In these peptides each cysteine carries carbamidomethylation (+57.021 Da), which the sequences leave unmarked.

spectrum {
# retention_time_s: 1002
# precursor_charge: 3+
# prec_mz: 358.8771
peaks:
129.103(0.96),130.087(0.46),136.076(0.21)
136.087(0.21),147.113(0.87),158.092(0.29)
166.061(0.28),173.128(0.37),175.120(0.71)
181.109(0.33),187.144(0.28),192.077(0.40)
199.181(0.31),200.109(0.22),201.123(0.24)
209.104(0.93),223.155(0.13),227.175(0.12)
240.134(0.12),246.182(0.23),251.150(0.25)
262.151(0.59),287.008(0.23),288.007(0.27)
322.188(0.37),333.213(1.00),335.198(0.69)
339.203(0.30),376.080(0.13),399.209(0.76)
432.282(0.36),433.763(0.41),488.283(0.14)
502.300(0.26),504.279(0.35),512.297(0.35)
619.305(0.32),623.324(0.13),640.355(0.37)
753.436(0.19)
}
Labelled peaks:
mz,ion
175.120,y1 +R
262.151,y2 +S
399.209,y3 +H
200.109,y3(2+)
512.297,y4 +I
640.355,y5 +Q
753.436,y6 +L
433.763,y7(2+) +I
502.300,y8(2+) +H
335.198,y8(3+)
209.104,b2 +AH
322.188,b3 +I
158.092,y1-NH3
623.324,y5-NH3
181.109,a2
Best match: AHILQIHSR
Estimated confidence: 99%
Also possible: none close
Chemical formula: C47H79N17O12
Precursor mass error: +0.1 ppm
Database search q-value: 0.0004

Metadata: The material is from Dictyostelium discoideum. Sample conditions: strain: AX3; genotype: wild type; treatment: immunoprecipitation with anti-O-Ser-fucose antibody; extract: anti-FOS immunoprecipitate. The digest was prepared with trypsin. Fragment spectra were generated by HCD and measured on Q Exactive Plus.